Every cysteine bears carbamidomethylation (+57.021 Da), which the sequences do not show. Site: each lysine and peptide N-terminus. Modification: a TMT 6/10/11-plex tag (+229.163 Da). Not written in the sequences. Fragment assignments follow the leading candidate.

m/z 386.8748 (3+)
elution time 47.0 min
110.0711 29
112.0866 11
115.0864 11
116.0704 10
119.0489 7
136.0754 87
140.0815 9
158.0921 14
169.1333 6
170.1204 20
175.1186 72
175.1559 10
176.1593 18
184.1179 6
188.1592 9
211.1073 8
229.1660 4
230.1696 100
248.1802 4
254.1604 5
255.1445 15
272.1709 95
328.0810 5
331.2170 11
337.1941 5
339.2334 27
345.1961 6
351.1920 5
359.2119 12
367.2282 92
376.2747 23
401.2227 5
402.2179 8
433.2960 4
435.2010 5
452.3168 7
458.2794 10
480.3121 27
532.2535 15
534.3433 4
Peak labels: 175.1186 y1 +R | 272.1709 y2 +P | 367.2282 b1 +H | 184.1179 b1++ | 480.3121 b2 +L | 158.0921 y1-NH3 | 254.1604 y2-H2O | 255.1445 y2-NH3 | 339.2334 a1 | 452.3168 a2 | 110.0711 imm(H) | 112.0866 imm(R-NH3) | 136.0754 imm(Y) | 230.1696 intact tag
Top candidate: HLYEDPR [favoured]

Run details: The sample comes from Homo sapiens. Recorded for this sample: strain: KKU-213; material: biliary tract cancer cells; extract: whole proteome. Peptides were generated by digestion with trypsin. Spectrometer: Q Exactive.